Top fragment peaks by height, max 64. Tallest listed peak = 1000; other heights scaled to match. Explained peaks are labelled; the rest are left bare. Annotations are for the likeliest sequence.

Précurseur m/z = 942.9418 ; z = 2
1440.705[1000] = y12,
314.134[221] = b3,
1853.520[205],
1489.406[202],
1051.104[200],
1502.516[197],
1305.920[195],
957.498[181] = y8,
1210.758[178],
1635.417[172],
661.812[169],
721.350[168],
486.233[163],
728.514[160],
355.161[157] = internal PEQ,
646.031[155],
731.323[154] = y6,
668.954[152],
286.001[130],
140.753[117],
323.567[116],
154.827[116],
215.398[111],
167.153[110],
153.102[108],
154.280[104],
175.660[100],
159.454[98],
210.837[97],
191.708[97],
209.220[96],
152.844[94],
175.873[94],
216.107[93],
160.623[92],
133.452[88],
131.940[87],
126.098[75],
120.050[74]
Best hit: TDPMPEQEILQSPEDR (prob. 60%) or other (prob. 40%)
Measured neutral mass: 1883.869 Da

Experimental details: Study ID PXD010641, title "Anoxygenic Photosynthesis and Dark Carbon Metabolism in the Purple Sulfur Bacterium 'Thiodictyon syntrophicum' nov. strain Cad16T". Species: Candidatus Thiodictyon syntrophicum str. Cad16. Proteins were cut into peptides with trypsin. Peptides were fragmented with HCD and the spectra were recorded on Q Exactive.